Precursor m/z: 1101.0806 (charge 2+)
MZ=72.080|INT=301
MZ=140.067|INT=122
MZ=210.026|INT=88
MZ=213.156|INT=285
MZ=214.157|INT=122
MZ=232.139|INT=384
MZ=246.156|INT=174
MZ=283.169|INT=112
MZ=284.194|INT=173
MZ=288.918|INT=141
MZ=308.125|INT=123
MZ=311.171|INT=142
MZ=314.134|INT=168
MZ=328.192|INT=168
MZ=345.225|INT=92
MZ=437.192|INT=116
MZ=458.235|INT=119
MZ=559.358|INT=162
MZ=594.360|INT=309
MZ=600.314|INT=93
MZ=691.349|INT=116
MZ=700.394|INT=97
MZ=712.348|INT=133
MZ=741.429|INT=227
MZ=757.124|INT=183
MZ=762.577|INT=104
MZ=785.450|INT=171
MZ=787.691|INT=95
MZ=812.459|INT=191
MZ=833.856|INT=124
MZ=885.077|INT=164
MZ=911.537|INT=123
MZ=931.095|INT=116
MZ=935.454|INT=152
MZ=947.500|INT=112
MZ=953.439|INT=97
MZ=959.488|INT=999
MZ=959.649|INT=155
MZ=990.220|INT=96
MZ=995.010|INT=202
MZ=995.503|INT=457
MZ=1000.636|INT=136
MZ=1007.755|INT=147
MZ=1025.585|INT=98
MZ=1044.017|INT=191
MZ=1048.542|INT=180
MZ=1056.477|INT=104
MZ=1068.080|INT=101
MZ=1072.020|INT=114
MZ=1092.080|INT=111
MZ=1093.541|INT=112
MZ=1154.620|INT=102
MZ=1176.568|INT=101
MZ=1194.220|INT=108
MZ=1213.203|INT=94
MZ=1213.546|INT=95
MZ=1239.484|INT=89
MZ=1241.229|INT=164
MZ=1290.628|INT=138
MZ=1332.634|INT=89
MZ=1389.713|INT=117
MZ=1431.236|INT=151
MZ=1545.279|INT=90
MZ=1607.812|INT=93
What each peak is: 959.488 [y18^2]; 995.503 [y19^2 13C]; 232.139 [y2]; 594.360 [b7]; 72.080 [Imm-V]; 213.156 [b2]; 741.429 [b8]; 995.010 [y19^2]; 812.459 [b9]; 284.194 [b3]; 785.450 [y7]; 328.192 [y3-NH3]; 559.358 [y5]; 311.171 [internal PGGV]; 1290.628 [y11]; 911.537 [b10]; 1389.713 [y12]; 1092.080 [p-H2O^2]; 1154.620 [b12]; 1176.568 [y10]; 1025.585 [b11]; 1607.812 [y14]; 345.225 [y3]
Possible identities: {"VLAPGGVFAVNEFDPETLLGR": 0.99}
Chemical formula: C101H157N25O30
Share of listed intensity explained: 50%
Bond coverage: 12 of 20
From protein: Menaquinone biosynthesis methyltransferase UbiE (ubiE, I3R8H9)
Residues: 122-142
Protein's organism: Haloferax mediterranei

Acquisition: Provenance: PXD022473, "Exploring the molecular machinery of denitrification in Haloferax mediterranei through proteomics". Sampled organism(s): Haloferax mediterranei ATCC 33500. Sample conditions: strain: R-4 (ATCC 33500); material: membrane fraction (detergent micelles); genotype: wild type; treatment: anaerobic with 50 mM nitrate (denitrifying); time: 6 days anaerobic incubation; medium: 20% salt water with 0.5% yeast extract; extract: Triton X-100 solubilised membrane proteins; method: reversed-phase peptide LC, positive ESI QTOF, Auto MS/MS. Protease for the digest: trypsin. Fragmentation used: CID.